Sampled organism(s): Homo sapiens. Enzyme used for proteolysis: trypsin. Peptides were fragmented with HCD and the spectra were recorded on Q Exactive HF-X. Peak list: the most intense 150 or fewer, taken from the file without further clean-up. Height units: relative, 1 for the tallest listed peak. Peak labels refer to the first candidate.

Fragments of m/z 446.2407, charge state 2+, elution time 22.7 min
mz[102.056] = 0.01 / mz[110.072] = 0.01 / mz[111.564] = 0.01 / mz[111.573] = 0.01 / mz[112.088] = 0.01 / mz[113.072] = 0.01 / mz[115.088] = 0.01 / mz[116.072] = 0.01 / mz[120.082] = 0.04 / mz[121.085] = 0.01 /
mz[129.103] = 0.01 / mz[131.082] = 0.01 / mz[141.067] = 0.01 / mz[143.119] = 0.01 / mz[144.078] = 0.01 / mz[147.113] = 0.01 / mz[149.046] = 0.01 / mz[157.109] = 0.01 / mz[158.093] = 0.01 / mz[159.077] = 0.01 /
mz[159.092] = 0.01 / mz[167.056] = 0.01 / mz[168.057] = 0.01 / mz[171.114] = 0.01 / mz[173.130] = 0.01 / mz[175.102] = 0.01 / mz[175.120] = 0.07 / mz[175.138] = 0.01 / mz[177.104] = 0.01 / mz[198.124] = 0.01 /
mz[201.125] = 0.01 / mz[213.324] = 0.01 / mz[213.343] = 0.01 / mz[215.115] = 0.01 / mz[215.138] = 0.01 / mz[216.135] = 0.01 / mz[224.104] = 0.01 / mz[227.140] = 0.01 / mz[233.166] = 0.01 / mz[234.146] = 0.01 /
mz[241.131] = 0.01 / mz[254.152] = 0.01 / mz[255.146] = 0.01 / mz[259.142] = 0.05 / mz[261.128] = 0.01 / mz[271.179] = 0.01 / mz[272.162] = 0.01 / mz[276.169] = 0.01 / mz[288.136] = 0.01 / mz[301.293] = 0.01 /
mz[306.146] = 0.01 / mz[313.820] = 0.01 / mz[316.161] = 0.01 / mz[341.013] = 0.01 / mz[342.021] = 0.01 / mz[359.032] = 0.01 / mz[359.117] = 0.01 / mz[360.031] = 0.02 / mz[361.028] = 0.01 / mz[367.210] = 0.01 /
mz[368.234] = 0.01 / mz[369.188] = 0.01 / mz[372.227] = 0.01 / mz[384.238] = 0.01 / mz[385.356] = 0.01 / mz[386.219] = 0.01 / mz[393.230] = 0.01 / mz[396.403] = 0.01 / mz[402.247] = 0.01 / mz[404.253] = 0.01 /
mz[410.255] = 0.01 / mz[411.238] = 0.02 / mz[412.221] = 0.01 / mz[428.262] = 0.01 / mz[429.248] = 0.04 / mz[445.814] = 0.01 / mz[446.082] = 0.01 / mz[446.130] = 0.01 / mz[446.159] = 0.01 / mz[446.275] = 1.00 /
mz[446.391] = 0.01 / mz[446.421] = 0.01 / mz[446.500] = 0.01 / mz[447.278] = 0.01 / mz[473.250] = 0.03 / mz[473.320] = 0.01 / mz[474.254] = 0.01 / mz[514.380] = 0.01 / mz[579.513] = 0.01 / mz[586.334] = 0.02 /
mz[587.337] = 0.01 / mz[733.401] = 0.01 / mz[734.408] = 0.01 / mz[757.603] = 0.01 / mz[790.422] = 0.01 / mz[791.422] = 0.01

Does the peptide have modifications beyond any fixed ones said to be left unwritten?
None.

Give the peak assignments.
imm. R-NH3 (112.088) | imm. F (120.082) | imm. F 13C (121.085) | a2 (131.082) | b2-H2O (141.067) | y1-H2O (157.109) | y1-NH3 (158.093) | b2 (159.077) | int(LS-CO) (173.130) | y1 (175.120) | int(LS) (201.125) | y2-NH3 (255.146) | b3-H2O (288.136) | b3 (306.146) | y6²⁺ (367.210) | y3-NH3 (369.188) | y3 (386.219) | int(LSNP) (412.221) | y4 (473.250) | y4 13C (474.254) | y5 (586.334) | y5 13C (587.337) | y6 (733.401) | y6 13C (734.408) | y7 (790.422) | y7 13C (791.422)

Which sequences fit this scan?
1. TGFLSNPR [99%]

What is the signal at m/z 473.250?
m/z: 473.250 | Ion: y4 | Description: the last 4 residues (SNPR), charge 1+

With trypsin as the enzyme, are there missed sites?
No site was missed.

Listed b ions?
b2 and b3.

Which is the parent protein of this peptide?
Cartilage intermediate layer protein 1 (CILP, O75339), residues 784 to 791.